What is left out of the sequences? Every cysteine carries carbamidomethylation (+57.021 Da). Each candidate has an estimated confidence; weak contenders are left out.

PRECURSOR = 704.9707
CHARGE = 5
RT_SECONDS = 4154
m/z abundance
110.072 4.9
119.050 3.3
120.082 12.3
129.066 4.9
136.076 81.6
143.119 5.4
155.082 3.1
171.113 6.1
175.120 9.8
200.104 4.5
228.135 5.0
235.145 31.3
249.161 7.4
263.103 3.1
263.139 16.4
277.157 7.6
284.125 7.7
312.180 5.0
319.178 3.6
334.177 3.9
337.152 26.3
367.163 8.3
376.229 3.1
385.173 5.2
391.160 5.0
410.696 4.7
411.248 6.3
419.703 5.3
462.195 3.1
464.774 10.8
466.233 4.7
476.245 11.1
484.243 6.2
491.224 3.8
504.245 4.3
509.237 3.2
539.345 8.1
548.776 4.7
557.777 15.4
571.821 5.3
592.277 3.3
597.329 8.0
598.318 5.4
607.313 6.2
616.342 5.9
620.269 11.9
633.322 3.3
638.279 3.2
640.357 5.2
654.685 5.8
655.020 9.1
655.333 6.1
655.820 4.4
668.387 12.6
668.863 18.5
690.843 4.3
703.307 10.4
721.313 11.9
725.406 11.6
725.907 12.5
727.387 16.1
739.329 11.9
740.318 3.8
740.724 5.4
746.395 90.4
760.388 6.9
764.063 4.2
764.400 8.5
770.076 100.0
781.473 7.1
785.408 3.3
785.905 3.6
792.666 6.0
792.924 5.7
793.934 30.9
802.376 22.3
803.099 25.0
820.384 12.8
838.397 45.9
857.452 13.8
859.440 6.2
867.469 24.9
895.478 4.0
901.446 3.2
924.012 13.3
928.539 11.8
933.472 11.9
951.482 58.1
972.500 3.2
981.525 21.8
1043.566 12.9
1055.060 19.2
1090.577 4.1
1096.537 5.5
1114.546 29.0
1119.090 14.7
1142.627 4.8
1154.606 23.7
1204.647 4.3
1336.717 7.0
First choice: EPQPGETVIYVAGAFDLFHIGHVDFLEKVHR (confidence 0.98)
Mods: none | Elemental formula: C164H242N42O45 | Mass error: +6.6 ppm | Share of listed intensity explained: 83% | Backbone bonds with an ion: 26 of 30 | Protein: Ethanolamine-phosphate cytidylyltransferase (PCYT2, Q99447) | Taxon: Homo sapiens
Marked peaks:
| m/z | ion |
|---|---|
| 175.120 | y1 |
| 312.180 | y2 |
| 411.248 | y3 |
| 539.345 | y4 |
| 668.387 | y5 |
| 781.473 | y6 |
| 928.539 | y7 |
| 464.774 | y7++ |
| 1043.566 | y8 |
| 1142.627 | y9 |
| 571.821 | y9++ |
| 640.357 | y10++ |
| 1336.717 | y11 |
| 668.863 | y11++ |
| 725.406 | y12++ |
| 793.934 | y13++ |
| 867.469 | y14++ |
| 924.012 | y15++ |
| 616.342 | y15+++ |
| 981.525 | y16++ |
| 654.685 | y16+++ |
| 1055.060 | y17++ |
| 1090.577 | y18++ |
| 727.387 | y18+++ |
| 1119.090 | y19++ |
| 746.395 | y19+++ |
| 1154.606 | y20++ |
| 770.076 | y20+++ |
| 803.099 | y21+++ |
| 857.452 | y22+++ |
| 509.237 | b5 |
| 638.279 | b6 |
| 739.329 | b7 |
| 838.397 | b8 |
| 951.482 | b9 |
| 1114.546 | b10 |
| 337.152 | b3-H2O |
| 491.224 | b5-H2O |
| 620.269 | b6-H2O |
| 721.313 | b7-H2O |
| 820.384 | b8-H2O |
| 933.472 | b9-H2O |
| 1096.537 | b10-H2O |
| 129.066 | internal AG |
| 143.119 | internal VA-CO |
| 155.082 | internal PG |
| 171.113 | internal VA |
| 200.104 | internal AGA |
| 228.135 | internal VAG |
| 235.145 | internal YV-CO |
| 249.161 | internal IY-CO |
| 263.103 | internal FD |
| 263.139 | internal YV |
| 277.157 | internal IY |
| 284.125 | internal PGE |
| 334.177 | internal YVA |
| 385.173 | internal PGET |
| 391.160 | internal GAFD |
| 484.243 | internal PGETV |
| 597.329 | internal PGETVI |
| 110.072 | H immonium |
| 120.082 | F immonium |
| 136.076 | Y immonium |
| 655.020 | y16+++ isotope |
| 725.907 | y12++ isotope |

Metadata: The sample is from Homo sapiens. Enzymatic digestion was performed using trypsin. Fragmentation: HCD.